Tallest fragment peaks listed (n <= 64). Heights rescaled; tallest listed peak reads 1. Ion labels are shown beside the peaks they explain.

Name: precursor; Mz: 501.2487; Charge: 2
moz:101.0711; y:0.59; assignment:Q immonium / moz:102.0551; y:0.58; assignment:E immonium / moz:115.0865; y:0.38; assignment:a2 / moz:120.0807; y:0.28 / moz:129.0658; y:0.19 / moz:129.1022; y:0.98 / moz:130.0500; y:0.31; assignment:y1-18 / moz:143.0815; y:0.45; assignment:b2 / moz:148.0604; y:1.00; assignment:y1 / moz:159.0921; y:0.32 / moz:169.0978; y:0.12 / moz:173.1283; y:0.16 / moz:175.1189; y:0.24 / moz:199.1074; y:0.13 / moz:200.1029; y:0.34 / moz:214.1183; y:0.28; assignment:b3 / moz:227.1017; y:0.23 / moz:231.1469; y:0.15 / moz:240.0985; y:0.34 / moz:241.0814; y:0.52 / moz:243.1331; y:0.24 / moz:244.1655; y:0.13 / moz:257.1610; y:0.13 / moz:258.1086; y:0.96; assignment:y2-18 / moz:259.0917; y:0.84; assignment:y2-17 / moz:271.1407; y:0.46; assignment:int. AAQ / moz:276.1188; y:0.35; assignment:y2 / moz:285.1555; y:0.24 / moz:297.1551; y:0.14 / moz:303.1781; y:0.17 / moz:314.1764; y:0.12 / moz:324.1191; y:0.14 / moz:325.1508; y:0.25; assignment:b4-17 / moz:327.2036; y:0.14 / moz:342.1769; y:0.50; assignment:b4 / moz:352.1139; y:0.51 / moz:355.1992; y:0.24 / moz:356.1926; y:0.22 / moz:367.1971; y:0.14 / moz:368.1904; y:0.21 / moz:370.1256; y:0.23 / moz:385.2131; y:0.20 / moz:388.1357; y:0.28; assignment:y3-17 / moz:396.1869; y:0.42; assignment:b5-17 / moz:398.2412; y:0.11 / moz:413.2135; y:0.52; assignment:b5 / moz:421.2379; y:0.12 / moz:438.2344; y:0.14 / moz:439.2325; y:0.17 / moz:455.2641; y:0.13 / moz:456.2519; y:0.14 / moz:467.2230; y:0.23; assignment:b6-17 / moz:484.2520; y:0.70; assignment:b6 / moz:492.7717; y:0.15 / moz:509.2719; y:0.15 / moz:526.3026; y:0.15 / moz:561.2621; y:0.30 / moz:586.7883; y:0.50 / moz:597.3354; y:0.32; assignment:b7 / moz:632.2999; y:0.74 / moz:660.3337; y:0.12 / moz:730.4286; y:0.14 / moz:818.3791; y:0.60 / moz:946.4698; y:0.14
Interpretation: AAAQAALEQE 0.99
Modifications: none
Molecular formula: C41H68N12O17
Calculated monoisotopic mass: 1000.4825 Da
Precursor error: +0.3 ppm
Share of listed intensity explained: 46%
Protein's organism: Akkermansia muciniphila
Neutral mass: 1000.483 Da
Residues the ladder does not order: none

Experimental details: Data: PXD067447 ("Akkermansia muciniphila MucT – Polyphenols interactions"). Source species: Akkermansia muciniphila ATCC BAA-835. The peptides come from proteins digested with trypsin. Which instrument and fragmentation? Orbitrap Exploris 480 and HCD.